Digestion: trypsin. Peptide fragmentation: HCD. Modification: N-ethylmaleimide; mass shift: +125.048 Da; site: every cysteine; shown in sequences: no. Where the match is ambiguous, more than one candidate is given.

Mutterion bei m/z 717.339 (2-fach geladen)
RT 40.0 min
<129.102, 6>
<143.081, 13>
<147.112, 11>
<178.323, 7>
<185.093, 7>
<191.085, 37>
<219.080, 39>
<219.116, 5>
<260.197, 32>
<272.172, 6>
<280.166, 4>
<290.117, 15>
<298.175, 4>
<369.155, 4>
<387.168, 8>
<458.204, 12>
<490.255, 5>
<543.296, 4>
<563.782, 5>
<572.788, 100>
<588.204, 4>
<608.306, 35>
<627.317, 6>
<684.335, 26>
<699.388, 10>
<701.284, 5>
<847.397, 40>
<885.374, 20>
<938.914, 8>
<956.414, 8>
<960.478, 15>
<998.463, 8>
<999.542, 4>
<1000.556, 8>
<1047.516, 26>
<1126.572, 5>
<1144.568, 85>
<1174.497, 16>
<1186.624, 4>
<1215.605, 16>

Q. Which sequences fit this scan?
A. SMAPSIYGHDDIK
Confidence: very strong

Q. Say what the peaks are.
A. 572.788 y10 2+; 1144.568 y10; 847.397 y7; 219.080 b2; 191.085 a2; 608.306 y11 2+; 260.197 y2; 1047.516 y9; 684.335 y6; 1215.605 y11; 1174.497 b11; 960.478 y8; 290.117 b3; 147.112 y1; 387.168 b4; 185.093 internal PS; 627.317 y5; 129.102 y1-H2O; 490.255 y4; 563.782 y10-H2O 2+; 1126.572 y10-H2O; 280.166 internal PSI-H2O; 369.155 b4-H2O; 298.175 internal PSI

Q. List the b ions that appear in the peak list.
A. b2, b3, b4 and b11.

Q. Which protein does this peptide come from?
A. DNA replication licensing factor MCM2 (RHTO0S_01e04830g, A0A061ALR4, Rhodotorula toruloides), residues 492 to 504 (shared; other genes: 2).

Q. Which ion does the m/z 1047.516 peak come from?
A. That's y9 at m/z 1047.516, in other words the last 9 residues (SIYGHDDIK), charge 1+.